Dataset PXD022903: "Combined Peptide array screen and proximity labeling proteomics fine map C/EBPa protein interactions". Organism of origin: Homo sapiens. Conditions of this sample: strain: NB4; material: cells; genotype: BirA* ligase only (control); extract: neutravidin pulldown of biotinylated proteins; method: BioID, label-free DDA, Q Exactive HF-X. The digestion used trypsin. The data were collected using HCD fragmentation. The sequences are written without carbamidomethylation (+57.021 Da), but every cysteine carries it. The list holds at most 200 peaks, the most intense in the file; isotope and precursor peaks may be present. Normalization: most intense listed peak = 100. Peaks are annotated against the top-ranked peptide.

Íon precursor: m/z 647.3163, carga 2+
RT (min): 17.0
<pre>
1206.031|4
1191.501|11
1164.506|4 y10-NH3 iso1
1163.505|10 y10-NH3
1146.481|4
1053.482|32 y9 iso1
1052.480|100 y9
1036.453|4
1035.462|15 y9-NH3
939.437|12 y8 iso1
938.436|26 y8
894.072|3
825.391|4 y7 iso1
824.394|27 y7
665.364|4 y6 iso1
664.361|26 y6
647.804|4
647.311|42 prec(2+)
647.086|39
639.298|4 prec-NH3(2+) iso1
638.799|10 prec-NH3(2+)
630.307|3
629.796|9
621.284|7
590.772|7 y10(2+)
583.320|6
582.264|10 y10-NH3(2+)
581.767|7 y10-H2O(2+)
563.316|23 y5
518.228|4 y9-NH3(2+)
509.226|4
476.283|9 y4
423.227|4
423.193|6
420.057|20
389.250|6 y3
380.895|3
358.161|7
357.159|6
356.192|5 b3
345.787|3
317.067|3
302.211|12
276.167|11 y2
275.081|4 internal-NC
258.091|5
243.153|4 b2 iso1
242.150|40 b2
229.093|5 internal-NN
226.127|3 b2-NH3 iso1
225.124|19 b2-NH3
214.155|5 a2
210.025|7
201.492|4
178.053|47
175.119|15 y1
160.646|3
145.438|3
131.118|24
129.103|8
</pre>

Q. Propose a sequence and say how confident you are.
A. LQNNCTSSITR - 0.99